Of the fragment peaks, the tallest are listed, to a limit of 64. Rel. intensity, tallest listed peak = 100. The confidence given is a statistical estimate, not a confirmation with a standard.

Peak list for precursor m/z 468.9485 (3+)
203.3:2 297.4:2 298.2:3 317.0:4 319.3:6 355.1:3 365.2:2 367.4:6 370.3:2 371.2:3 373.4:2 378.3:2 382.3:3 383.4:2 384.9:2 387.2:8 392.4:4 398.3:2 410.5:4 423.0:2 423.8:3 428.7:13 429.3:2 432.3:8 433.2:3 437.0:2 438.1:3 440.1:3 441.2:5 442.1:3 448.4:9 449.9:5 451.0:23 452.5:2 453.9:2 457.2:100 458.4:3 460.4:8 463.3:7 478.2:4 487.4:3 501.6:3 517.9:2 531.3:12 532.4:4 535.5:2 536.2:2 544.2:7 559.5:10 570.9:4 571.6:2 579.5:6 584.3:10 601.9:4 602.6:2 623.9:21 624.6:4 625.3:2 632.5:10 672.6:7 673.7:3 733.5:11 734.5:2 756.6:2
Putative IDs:
#1 TTLTAAITTVLATK, probability 0.99
Modifications: none; Elemental formula: C62H113N15O21; Calculated mass: 1403.8235 Da; Share of listed intensity explained: 22%; Bonds covered: 7 of 13; Neutral mass: 1403.824 Da; Residues whose order the peaks leave open: L3-A6, A12-K14
Assigned peaks:
203.3 2 b2
297.4 2 ?
298.2 3 ?
317.0 4 ?
319.3 6 y3
355.1 3 ?
365.2 2 ?
367.4 6 ?
370.3 2 ?
371.2 3 ?
373.4 2 ?
378.3 2 ?
382.3 3 ?
383.4 2 ?
384.9 2 ?
387.2 8 ?
392.4 4 ?
398.3 2 ?
410.5 4 ?
423.0 2 ?
423.8 3 ?
428.7 13 b9-18^2
429.3 2 ?
432.3 8 y4
433.2 3 y4 13C
437.0 2 ?
438.1 3 ?
440.1 3 ?
441.2 5 ?
442.1 3 ?
448.4 9 ?
449.9 5 ?
451.0 23 ?
452.5 2 ?
453.9 2 ?
457.2 100 ?
458.4 3 ?
460.4 8 a5
463.3 7 ?
478.2 4 ?
487.4 3 ?
501.6 3 ?
517.9 2 ?
531.3 12 y5
532.4 4 y5 13C
535.5 2 ?
536.2 2 ?
544.2 7 ?
559.5 10 b6
570.9 4 ?
571.6 2 ?
579.5 6 ?
584.3 10 ?
601.9 4 ?
602.6 2 ?
623.9 21 ?
624.6 4 ?
625.3 2 ?
632.5 10 y6
672.6 7 ?
673.7 3 ?
733.5 11 y7
734.5 2 y7 13C
756.6 2 ?

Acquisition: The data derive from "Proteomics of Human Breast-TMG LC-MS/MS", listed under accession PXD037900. The sample: organism: Homo sapiens; material: decellularized breast tissue extracellular matrix; method: nanoLC-MS/MS, LTQ-Orbitrap Elite. The proteins were cleaved with trypsin. Method used for fragmentation: CID. The fragment scans are low resolution (about ±0.5 m/z).